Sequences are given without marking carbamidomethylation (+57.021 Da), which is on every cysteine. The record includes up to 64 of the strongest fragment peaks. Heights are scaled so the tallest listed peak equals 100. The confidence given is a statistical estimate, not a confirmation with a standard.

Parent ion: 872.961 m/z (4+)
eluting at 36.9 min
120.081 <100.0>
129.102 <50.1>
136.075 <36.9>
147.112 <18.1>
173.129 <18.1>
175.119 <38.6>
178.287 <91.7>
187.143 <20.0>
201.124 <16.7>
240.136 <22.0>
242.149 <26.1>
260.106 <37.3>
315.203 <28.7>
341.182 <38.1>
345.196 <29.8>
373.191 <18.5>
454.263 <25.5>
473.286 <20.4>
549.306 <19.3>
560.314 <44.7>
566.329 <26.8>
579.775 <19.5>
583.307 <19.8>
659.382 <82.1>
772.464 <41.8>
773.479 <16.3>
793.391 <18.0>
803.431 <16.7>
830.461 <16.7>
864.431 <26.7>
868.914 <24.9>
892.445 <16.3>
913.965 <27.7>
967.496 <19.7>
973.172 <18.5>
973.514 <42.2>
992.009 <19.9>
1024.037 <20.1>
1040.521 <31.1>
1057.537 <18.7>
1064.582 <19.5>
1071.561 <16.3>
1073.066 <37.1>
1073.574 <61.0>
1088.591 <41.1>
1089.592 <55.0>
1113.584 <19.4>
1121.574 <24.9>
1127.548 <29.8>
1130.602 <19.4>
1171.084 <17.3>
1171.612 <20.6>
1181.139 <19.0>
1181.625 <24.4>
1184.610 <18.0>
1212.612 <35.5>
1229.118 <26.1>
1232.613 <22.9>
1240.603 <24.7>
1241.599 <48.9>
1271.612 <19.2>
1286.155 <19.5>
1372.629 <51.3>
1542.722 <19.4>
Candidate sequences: {"LQNPLPGTVIDVEVTRPEWYDFFIVSQAVR": 0.90}
Bonds covered: 10 of 29; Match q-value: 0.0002; Measured neutral mass: 3487.815 Da; Stretches of unproven order: L1-Q2, N3-L5, P6-V12, E13-W19, D21-F23, Q27-V29
Labelled peaks: 120.08 = immonium F | 136.08 = immonium Y | 175.12 = y1 | 242.15 = b2 | 473.29 = y4 | 549.31 = b5-NH3 | 560.31 = y5 | 566.33 = b5 | 583.31 = int. PGTVID | 659.38 = y6 | 772.46 = y7 | 803.43 = b8-H2O | 1073.07 = b19^2 | 1073.57 = b19^2 M+1 | 1121.57 = y18^2 | 1181.63 = y10

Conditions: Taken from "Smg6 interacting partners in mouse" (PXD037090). Organism of origin: Mus musculus. Recorded for this sample: material: chromatoid body from testis; genotype: Smg6 germ-cell conditional knockout (Ngn3-Cre); extract: DDX4 immunoprecipitation (chromatoid body isolation). Proteins were proteolysed with trypsin. Measured on LTQ Orbitrap Elite (HCD).